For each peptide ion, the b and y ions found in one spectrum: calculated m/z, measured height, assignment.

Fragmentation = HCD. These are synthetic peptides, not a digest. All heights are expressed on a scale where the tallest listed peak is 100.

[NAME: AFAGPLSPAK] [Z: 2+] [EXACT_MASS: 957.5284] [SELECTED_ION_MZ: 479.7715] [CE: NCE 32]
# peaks
(147.113,12) "y1"
(218.150,4) "y2"
(219.113,77) "b2"
(290.150,11) "b3"
(306.689,18) "y6++"
(315.203,49) "y3"
(335.200,3) "y7++"
(347.171,7) "b4"
(370.719,1) "y8++"
(402.235,22) "y4"
(444.253,5) "y9++"
(612.372,24) "y6"
(669.393,61) "y7"
(740.430,100) "y8"
(812.430,1) "b9"
(887.499,3) "y9"

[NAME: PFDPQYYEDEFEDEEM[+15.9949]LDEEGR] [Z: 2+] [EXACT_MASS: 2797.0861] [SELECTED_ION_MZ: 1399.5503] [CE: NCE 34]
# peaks
(175.119,18) "y1"
(232.140,36) "y2"
(245.128,24) "b2"
(360.155,100) "b3"
(361.183,38) "y3"
(457.208,13) "b4"
(490.226,68) "y4"
(585.267,37) "b5"
(605.253,38) "y5"
(718.337,23) "y6"
(748.330,17) "b6"
(865.372,11) "y7"
(994.415,15) "y8"
(1040.436,11) "b8"
(1123.457,16) "y9"
(1219.976,12) "y19++"

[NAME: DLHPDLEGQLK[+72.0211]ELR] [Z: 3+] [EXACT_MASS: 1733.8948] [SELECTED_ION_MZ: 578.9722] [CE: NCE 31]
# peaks
(175.119,79) "y1"
(209.126,4) "y3++"
(229.118,4) "b2"
(288.203,39) "y2"
(289.632,1) "b5++"
(309.184,19) "y4++"
(365.727,17) "y5++"
(366.177,47) "b3"
(410.695,5) "b7++"
(417.246,91) "y3"
(429.756,2) "y6++"
(439.206,15) "b8++"
(503.235,1) "b9++"
(522.788,6) "y8++"
(559.777,3) "b10++"
(617.362,90) "y4"
(659.836,2) "b11++"
(691.341,36) "b6"
(724.357,5) "b12++"
(730.446,100) "y5"
(810.441,2) "y13++"
(820.384,31) "b7"
(858.504,13) "y6"
(877.405,19) "b8"
(915.526,32) "y7"
(1005.464,32) "b9"
(1118.548,7) "b10"

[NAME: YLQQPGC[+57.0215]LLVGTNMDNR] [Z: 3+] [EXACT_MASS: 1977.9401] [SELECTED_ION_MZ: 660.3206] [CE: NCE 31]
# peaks
(175.119,24) "y1"
(277.155,8) "b2"
(289.162,44) "y2"
(325.140,1) "y5++"
(375.664,1) "y6++"
(404.189,16) "y3"
(405.213,19) "b3"
(453.709,1) "y8++"
(510.251,1) "y9++"
(533.272,18) "b4"
(535.229,12) "y4"
(649.272,16) "y5"
(687.346,6) "b6"
(750.320,16) "y6"
(787.874,1) "y14++"
(807.341,100) "y7"
(847.377,22) "b7"
(906.410,61) "y8"
(960.461,25) "b8"
(1019.494,10) "y9"
(1073.545,8) "b9"
(1132.578,3) "y10"
(1229.635,1) "b11"
(1444.725,1) "b13"
(1446.683,2) "y13"

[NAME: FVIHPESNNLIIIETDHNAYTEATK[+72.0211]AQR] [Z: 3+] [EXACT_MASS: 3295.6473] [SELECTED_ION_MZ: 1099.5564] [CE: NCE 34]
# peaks
(175.119,53) "y1"
(247.144,94) "b2"
(303.178,11) "y2"
(360.228,14) "b3"
(374.215,28) "y3"
(497.287,87) "b4"
(519.754,21) "b9++"
(574.331,14) "y4"
(576.296,11) "b10++"
(632.838,12) "b11++"
(675.378,28) "y5"
(723.382,11) "b6"
(731.358,20) "y12++"
(746.416,60) "y6"
(875.458,35) "y7"
(903.916,11) "y15++"
(924.457,16) "b8"
(960.458,8) "y16++"
(976.506,97) "y8"
(1017.000,12) "y17++"
(1038.500,53) "b9"
(1044.031,8) "b18++"
(1073.542,11) "y18++"
(1079.550,5) "b19++"
(1139.569,93) "y9"
(1151.584,65) "b10"
(1210.606,100) "y10"
(1211.605,67) "b21++"
(1264.668,55) "b11"
(1287.643,10) "y22++"
(1324.649,99) "y11"
(1377.753,25) "b12"
(1400.691,46) "y24++"
(1461.708,95) "y12"
(1469.220,6) "y25++"
(1490.837,16) "b13"
(1576.735,26) "y13"
(1619.879,8) "b14"
(1677.783,38) "y14"
(1806.825,47) "y15"
(1835.954,7) "b16"
(1919.909,34) "y16"

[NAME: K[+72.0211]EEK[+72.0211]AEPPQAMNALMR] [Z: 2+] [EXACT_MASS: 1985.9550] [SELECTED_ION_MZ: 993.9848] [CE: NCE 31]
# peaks
(175.119,7) "y1"
(306.159,3) "y2"
(330.166,23) "b2"
(419.243,2) "y3"
(459.209,20) "b3"
(490.281,3) "y4"
(516.260,3) "y9++"
(564.786,16) "y10++"
(604.324,3) "y5"
(629.308,1) "y11++"
(659.325,13) "b4"
(730.362,7) "b5"
(735.364,3) "y6"
(749.348,1) "b12++"
(784.867,1) "b13++"
(806.401,7) "y7"
(829.405,1) "y14++"
(859.404,5) "b6"
(934.460,3) "y8"
(1031.512,12) "y9"
(1128.565,100) "y10"
(1257.608,13) "y11"
(1328.645,14) "y12"
(1497.689,1) "b12"
(1528.761,2) "y13"
(1568.726,1) "b13"
(1657.804,1) "y14"

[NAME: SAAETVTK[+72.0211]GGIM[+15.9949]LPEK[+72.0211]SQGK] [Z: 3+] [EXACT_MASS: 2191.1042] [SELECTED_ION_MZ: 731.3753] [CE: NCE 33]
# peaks
(147.113,3) "y1"
(159.076,17) "b2"
(204.134,6) "y2"
(230.114,9) "b3"
(332.193,4) "y3"
(359.156,5) "b4"
(419.225,12) "y4"
(423.222,24) "y7++"
(459.232,1) "b9++"
(460.204,4) "b5"
(479.764,2) "y8++"
(544.285,1) "b11++"
(553.282,1) "y9++"
(559.272,4) "b6"
(619.341,14) "y5"
(660.320,2) "b7"
(748.384,6) "y6"
(766.903,3) "y13++"
(817.427,2) "y14++"
(845.436,100) "y7"
(860.436,3) "b8"
(917.457,1) "b9"
(958.520,22) "y8"
(974.479,8) "b10"
(1087.563,3) "b11"
(1105.556,14) "y9"
(1218.640,3) "y10"
(1234.598,2) "b12"
(1275.661,3) "y11"
(1332.683,11) "y12"

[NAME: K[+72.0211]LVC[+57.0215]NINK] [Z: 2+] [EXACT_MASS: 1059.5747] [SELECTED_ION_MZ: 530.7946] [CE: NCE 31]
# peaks
(147.113,95) "y1"
(261.156,60) "y2"
(314.207,100) "b2"
(413.276,64) "b3"
(457.742,12) "b7++"
(648.313,7) "y5"
(747.382,1) "y6"
(800.433,1) "b6"

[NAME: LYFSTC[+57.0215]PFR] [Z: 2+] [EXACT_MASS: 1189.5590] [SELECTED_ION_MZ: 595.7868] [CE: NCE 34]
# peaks
(175.119,12) "y1"
(277.155,20) "b2"
(322.187,1) "y2"
(340.663,1) "y5++"
(419.240,14) "y3"
(424.223,1) "b3"
(511.255,3) "b4"
(579.271,9) "y4"
(680.318,17) "y5"
(767.350,53) "y6"
(914.419,100) "y7"
(1077.482,16) "y8"

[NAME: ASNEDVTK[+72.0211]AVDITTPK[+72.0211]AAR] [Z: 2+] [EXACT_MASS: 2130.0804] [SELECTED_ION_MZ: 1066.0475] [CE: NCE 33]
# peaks
(175.119,72) "y1"
(517.189,23) "b5"
(614.362,84) "y5"
(715.410,31) "y6"
(816.457,71) "y7"
(929.541,59) "y8"
(1044.568,100) "y9"
(1143.637,64) "y10"
(1214.674,87) "y11"
(1515.838,34) "y13"

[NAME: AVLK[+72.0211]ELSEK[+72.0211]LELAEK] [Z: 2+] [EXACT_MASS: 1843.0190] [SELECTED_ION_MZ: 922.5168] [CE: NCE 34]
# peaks
(147.113,31) "y1"
(171.113,47) "b2"
(276.155,13) "y2"
(284.197,18) "b3"
(347.193,23) "y3"
(460.277,30) "y4"
(484.313,16) "b4"
(589.319,35) "y5"
(613.356,15) "b5"
(702.403,28) "y6"
(902.519,59) "y7"
(1031.562,58) "y8"
(1118.594,68) "y9"
(1231.678,52) "y10"
(1360.721,100) "y11"
(1560.837,27) "y12"